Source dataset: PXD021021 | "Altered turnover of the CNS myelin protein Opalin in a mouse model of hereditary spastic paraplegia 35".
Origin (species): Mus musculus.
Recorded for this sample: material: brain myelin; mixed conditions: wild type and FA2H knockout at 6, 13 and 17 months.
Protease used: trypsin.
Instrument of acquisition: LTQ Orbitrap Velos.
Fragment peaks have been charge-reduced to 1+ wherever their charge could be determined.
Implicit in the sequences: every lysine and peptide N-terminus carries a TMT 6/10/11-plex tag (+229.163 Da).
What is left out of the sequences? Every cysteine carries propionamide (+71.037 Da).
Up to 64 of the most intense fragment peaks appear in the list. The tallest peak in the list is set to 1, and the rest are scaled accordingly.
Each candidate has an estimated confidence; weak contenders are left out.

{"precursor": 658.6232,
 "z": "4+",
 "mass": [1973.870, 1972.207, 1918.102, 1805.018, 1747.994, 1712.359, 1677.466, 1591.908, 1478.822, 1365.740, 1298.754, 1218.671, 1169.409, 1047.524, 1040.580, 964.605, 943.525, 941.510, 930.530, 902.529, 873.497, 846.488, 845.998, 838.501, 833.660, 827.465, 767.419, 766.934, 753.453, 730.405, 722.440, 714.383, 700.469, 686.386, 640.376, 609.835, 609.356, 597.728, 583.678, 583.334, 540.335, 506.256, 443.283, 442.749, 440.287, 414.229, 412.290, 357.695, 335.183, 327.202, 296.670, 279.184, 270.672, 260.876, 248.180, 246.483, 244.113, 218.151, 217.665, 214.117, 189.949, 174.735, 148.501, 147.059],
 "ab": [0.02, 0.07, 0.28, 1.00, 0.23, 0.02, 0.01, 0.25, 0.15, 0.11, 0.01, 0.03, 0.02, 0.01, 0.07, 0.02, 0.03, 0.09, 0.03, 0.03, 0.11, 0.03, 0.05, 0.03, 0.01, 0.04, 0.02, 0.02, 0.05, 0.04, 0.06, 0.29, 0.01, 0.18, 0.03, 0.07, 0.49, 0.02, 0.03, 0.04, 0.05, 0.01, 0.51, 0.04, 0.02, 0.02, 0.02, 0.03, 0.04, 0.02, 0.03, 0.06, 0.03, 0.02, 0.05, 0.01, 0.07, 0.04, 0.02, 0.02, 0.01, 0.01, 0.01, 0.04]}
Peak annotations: 1218.671 is y8; 609.835 is y8 2+; 1365.740 is y9 +F; 1478.822 is y10 +L; 1591.908 is y11 +I; 845.998 is y12 2+ +V; 1747.994 is y13 +G; 583.334 is y13 3+; 1805.018 is y14 +G; 1918.102 is y15 +I; 730.405 is y17 3+ +PC; 443.283 is b2 +VN; 540.335 is b3 +P; 714.383 is b4 +C; 827.465 is b5 +I; 941.510 is b7 +GG; 1040.580 is b8 +V; 766.934 is b12-H2O 2+; 686.386 is a4; 214.117 is internal-GGV; 327.202 is internal-IGGV
Best candidate: VNPCIGGVILFHETLYQKA
Match probability: 0.99
Next best: none
Chemical formula: C116[13C]8H197N27[15N]2O31S
Error: -0.9 ppm
Intensity explained: 67%
Bonds covered: 10 of 18
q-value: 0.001
Neutral mass: 2630.464 Da
Order taken from the database: V1-N2, H12-A19